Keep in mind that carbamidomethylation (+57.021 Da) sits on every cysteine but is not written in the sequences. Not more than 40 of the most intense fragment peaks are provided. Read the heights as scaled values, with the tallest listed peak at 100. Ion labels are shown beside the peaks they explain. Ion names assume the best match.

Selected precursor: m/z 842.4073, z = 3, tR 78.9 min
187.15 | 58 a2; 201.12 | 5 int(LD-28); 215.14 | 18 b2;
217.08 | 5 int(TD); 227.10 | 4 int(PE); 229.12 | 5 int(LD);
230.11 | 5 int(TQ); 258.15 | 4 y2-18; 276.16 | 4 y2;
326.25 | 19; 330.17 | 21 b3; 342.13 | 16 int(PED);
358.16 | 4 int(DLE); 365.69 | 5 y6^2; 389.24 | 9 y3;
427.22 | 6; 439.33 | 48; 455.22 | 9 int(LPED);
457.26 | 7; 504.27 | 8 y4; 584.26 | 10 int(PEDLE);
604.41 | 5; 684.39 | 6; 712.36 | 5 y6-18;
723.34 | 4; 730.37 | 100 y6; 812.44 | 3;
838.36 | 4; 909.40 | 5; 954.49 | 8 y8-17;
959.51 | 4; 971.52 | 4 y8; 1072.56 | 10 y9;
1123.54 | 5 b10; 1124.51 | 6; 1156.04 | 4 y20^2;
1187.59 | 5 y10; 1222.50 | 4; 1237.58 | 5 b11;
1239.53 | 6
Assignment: TLDLEEVHDANTDTQLPEDLEK
ID confidence: possible
Not ruled out: TLDLEEVHDANTDTQLPEDIEK [possible]
I/L variants: identical fragment masses.
Precursor neutral mass: 2524.200 Da

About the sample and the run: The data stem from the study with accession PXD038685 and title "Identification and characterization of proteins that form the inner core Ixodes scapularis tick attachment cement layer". Species listed for the study: Ixodes scapularis and Oryctolagus cuniculus. Proteins were digested with trypsin. The instrument used was Q Exactive HF.